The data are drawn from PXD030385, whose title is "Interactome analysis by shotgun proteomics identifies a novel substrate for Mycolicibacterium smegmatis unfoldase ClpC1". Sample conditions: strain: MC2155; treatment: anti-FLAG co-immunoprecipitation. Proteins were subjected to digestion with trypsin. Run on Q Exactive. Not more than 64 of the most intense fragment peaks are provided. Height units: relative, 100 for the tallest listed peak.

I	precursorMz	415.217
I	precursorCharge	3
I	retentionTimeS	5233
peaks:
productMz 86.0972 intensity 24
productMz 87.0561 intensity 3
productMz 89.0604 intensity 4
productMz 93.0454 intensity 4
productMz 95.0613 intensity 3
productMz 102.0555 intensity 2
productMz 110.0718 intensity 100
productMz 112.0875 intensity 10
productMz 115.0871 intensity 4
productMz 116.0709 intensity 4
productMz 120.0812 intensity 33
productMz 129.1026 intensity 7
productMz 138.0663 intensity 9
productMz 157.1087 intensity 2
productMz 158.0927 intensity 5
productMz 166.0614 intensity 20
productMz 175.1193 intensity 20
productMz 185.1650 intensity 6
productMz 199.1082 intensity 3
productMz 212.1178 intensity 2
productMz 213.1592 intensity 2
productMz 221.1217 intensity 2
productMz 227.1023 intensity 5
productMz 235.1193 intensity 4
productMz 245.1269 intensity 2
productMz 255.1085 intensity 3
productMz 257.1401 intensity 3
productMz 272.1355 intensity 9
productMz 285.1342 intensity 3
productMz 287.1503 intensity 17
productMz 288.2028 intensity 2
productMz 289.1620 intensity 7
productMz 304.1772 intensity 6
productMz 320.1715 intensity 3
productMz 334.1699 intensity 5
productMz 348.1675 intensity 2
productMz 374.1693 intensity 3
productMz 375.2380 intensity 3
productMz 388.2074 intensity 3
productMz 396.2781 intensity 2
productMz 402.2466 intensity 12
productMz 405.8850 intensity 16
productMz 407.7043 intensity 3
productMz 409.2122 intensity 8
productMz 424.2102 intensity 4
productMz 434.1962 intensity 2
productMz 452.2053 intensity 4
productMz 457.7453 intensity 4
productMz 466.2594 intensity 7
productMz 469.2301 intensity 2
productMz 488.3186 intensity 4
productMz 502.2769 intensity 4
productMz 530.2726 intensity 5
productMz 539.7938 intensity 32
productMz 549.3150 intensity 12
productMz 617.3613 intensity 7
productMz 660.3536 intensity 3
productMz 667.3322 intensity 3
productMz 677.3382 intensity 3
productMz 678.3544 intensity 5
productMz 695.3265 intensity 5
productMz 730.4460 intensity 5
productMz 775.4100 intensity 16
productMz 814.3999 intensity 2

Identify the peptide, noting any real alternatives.
- (+27.99)-HFRPEFLNR	0.90

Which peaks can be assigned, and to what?
y1: 175.1193
y2: 289.1620
y3: 402.2466
y4: 549.3150
y5: 678.3544
y6: 775.4100
y6++: 388.2074
y7++: 466.2594
y8++: 539.7938
b1: 166.0614
b3: 469.2301
b3++: 235.1193
b5: 695.3265
b5++: 348.1675
y1-H2O: 157.1087
y1-NH3: 158.0927
y2-NH3: 272.1355
y5-H2O: 660.3536
y7-NH3++: 457.7453
b3-NH3: 452.2053
a1: 138.0663
a2: 285.1342
a5: 667.3322
precursor-H2O+++: 409.2122
internal PE-CO: 199.1082
internal PE: 227.1023
internal FR: 304.1772
internal PEF: 374.1693
internal FRPE: 530.2726
Imm-L/I: 86.0972
Imm-N: 87.0561
Imm-E: 102.0555
Imm-H: 110.0718
Imm-R-NH3: 112.0875
Imm-F: 120.0812

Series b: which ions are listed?
b1, b3 and b5.

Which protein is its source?
ATP-dependent Clp protease ATP-binding subunit ClpC1 (clpC1, A0R574), residues 704 to 712.

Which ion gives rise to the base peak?
m/z 110.0718 is labelled Imm-H, which refers to the immonium ion of histidine.